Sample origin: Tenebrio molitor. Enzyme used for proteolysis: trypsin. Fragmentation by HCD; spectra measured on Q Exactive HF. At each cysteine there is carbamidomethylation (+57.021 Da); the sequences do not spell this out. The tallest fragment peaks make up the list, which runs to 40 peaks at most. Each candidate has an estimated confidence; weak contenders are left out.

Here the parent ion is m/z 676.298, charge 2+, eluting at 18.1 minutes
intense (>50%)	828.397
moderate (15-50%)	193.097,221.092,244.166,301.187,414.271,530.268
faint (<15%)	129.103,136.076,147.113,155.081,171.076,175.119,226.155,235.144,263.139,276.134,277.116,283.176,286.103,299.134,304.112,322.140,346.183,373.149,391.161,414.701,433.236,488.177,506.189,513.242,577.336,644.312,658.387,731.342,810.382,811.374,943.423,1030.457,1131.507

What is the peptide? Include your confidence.
GYTSDPSNPSGNR [99%]

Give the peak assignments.
175.119	y1
346.183	y3
530.268	y5
644.312	y6
731.342	y7
828.397	y8
414.701	y8++
943.423	y9
1030.457	y10
1131.507	y11
221.092	b2
322.140	b3
513.242	y5-NH3
810.382	y8-H2O
811.374	y8-NH3
391.161	b4-H2O
506.189	b5-H2O
193.097	a2
286.103	int TSD-H2O
299.134	int PSN
304.112	int TSD
136.076	Imm-Y